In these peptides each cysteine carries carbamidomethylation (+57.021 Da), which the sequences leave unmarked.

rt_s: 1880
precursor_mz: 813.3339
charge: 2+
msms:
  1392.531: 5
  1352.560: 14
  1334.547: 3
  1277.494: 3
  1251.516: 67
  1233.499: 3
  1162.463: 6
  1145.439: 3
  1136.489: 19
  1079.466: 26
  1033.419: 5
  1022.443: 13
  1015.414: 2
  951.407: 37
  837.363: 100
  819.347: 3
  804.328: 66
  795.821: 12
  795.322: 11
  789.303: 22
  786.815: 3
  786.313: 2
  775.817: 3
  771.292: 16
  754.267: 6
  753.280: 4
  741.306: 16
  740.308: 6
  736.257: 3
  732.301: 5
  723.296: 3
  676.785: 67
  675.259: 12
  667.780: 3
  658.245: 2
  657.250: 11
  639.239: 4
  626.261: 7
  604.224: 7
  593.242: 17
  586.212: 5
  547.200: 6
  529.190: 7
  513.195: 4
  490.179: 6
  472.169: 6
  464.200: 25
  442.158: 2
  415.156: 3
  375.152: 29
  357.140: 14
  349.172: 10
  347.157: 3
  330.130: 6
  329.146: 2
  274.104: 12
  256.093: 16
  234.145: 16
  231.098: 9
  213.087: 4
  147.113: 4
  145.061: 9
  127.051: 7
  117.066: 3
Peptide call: GSETN(deam)GGANPFEDDSK - 0.99
Calculated mass: 1624.6489 Da
Bonds covered: 14 of 15
Taxon: Homo sapiens
Neutral mass: 1624.653 Da
Peaks accounted for:
* 117.066 = a2
* 127.051 = b2-H2O
* 145.061 = b2
* 147.113 = y1
* 213.087 = internal ET-H2O
* 231.098 = internal ET
* 234.145 = y2
* 256.093 = b3-H2O
* 274.104 = b3
* 347.157 = a4
* 349.172 = y3
* 357.140 = b4-H2O
* 375.152 = b4
* 464.200 = y4
* 472.169 = b5-H2O
* 490.179 = b5
* 529.190 = b6-H2O
* 547.200 = b6
* 586.212 = b7-H2O
* 593.242 = y5
* 604.224 = b7
* 626.261 = y12++
* 657.250 = b8-H2O
* 667.780 = y13-H2O++
* 675.259 = b8
* 676.785 = y13++
* 732.301 = y14-H2O++
* 740.308 = y6
* 741.306 = y14++
* 771.292 = b9-H2O
* 775.817 = y15-H2O++
* 789.303 = b9
* 804.328 = precursor-H2O++
* 819.347 = y7-H2O
* 837.363 = y7
* 951.407 = y8
* 1015.414 = b11-H2O
* 1022.443 = y9
* 1033.419 = b11
* 1079.466 = y10
* 1136.489 = y11
* 1145.439 = b12-NH3
* 1162.463 = b12
* 1233.499 = y12-H2O
* 1251.516 = y12
* 1277.494 = b13
* 1334.547 = y13-H2O
* 1352.560 = y13
* 1392.531 = b14

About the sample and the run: The origin of the sample is Homo sapiens. Tandem mass spectra were obtained by HCD.